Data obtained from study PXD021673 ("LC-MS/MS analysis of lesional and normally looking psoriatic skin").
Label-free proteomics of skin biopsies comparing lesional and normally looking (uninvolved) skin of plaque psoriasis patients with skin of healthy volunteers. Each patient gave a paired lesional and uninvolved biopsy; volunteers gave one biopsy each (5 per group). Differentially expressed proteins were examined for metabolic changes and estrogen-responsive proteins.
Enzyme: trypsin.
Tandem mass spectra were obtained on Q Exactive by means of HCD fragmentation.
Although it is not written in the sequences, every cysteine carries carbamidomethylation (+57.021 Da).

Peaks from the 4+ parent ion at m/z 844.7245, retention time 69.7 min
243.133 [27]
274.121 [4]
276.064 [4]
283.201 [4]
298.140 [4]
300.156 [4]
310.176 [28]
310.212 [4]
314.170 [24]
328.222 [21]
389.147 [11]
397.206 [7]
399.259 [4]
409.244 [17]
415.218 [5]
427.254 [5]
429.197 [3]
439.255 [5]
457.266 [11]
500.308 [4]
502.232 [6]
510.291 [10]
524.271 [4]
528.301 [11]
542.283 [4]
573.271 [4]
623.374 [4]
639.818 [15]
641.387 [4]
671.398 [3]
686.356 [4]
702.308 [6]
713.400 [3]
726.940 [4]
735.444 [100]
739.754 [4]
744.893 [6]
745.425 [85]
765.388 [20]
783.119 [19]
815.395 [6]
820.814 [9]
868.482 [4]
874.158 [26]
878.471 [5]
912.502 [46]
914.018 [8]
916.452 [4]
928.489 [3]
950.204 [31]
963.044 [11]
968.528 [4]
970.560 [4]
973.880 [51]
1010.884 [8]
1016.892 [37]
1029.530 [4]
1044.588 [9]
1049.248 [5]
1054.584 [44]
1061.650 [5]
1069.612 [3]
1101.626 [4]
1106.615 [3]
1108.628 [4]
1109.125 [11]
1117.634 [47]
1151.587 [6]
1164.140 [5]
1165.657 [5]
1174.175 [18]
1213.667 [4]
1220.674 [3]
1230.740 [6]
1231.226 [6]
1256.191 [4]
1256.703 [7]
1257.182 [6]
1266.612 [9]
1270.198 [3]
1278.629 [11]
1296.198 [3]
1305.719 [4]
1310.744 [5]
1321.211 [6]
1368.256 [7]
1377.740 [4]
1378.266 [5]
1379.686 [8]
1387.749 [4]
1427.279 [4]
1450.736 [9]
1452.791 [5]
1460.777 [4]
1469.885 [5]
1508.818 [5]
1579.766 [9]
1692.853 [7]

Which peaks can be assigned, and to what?
y12^2+ 735.444
y19^3+ 745.425
y25^3+ 973.880
y19^2+ 1117.634
y23^3+ 912.502
y27^3+ 1054.584
y26^3+ 1016.892
y24^3+ 950.204
y2 310.176
int. LE 243.133
y22^3+ 874.158
int. LEA 314.170
b3 328.222
y20^3+ 783.119
y20^2+ 1174.175
y3 409.244
int. LDC 389.147
y19-NH3^2+ 1109.125
b4 457.266
b5 528.301
b5-H2O 510.291
y21^3+ 820.814
y23^2+ 1368.256
int. LDCI 502.232
int. LLEA 427.254
b4-H2O 439.255
y22^2+ 1310.744
y12 1469.885
y20-NH3^2+ 1165.657
y12-NH3^2+ 726.940
int. CI 274.121
int. DC 276.064
b3-H2O 310.212
y4 524.271
a5 500.308
b6-H2O 623.374
y19-H2O^2+ 1108.628
int. ALD 300.156
b9 1029.530
b6 641.387
b8 916.452
y11^2+ 671.398
int. EALD 429.197

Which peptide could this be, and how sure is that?
TLLEALDCILPPTRPTDKPLRLPLQDVYK
ID confidence: very high
Competing matches: none